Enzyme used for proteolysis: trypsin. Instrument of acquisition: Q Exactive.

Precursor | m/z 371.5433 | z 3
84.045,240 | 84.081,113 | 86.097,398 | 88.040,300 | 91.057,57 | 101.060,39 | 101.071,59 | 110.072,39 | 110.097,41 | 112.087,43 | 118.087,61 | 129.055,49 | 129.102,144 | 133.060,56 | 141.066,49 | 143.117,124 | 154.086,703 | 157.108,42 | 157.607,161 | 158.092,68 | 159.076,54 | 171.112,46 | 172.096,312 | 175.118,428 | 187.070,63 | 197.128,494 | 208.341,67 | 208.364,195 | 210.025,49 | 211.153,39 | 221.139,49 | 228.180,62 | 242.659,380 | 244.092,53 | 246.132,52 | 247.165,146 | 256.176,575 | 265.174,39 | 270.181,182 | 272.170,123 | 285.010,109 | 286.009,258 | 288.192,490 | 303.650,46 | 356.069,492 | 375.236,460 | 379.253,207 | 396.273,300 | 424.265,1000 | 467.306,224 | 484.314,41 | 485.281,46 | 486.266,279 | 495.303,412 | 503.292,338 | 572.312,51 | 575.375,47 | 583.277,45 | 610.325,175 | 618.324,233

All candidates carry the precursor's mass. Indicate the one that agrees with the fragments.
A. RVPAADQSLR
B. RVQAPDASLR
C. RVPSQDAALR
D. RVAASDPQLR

Answer A: RVPAADQSLR. How many b and y ions match? 8 for A, 3 for B, 2 for C and 3 for D.

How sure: 99%
Fragment matches:
  424.265 b4
  256.176 b2
  375.236 y3
  175.118 y1
  495.303 b5
  86.097 immonium L/I
  503.292 y4
  396.273 a4
  88.040 immonium D
  486.266 y4-NH3
  84.045 immonium Q-NH3
  618.324 y5
  467.306 a5
  610.325 b6
  158.092 y1-NH3
  228.180 a2
  101.071 immonium Q
  485.281 y4-H2O
  112.087 immonium R-NH3
  157.108 y1-H2O